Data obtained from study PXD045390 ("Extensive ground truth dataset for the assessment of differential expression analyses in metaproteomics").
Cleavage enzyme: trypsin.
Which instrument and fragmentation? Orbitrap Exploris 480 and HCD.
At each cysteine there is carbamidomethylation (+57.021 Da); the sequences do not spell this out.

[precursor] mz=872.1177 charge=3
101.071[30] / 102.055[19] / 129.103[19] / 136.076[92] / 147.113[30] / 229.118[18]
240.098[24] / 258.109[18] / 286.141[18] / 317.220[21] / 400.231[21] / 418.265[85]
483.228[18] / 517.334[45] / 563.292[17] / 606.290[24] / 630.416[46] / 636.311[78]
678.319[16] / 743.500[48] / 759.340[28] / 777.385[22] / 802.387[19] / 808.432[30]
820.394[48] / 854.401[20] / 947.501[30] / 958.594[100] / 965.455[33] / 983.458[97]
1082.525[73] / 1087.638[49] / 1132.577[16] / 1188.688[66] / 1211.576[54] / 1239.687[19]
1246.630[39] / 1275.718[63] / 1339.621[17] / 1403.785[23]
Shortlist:
1. AIHQDAPSYVEQSTESQILVTGIK - 0.99
Elemental formula: C114H184N30O40; Mass error: +1.0 ppm; Intensity explained: 81%; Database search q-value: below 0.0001; Stretches of unproven order: A1-A6, P7-S8, S16-Q17, G22-I23
Assigned peaks: 147.11 [y1]; 317.22 [y3]; 418.27 [y4]; 517.33 [y5]; 630.42 [y6]; 743.50 [y7]; 958.59 [y9]; 1087.64 [y10]; 1188.69 [y11]; 1275.72 [y12]; 1403.79 [y13]; 636.31 [b6]; 820.39 [b8]; 983.46 [b9]; 1082.53 [b10]; 1211.58 [b11]; 606.29 [b11²⁺]; 1339.62 [b12]; 129.10 [y1-H2O]; 802.39 [b8-H2O]; 965.46 [b9-H2O]; 483.23 [b9-H2O²⁺]; 240.10 [int(EQ-H2O)]; 258.11 [int(EQ)]; 101.07 [imm(Q)]; 102.06 [imm(E)]; 136.08 [imm(Y)]
Likely co-fragmented peptide: LDGLVNNAGIVDYPQR/2 at m/z 872.46, with 229.12 [b2]; 286.14 [b3]; 400.23 [y3]; 563.29 [y4]; 678.32 [y5]; 777.39 [y6]; 947.50 [y8]; 1132.58 [y10]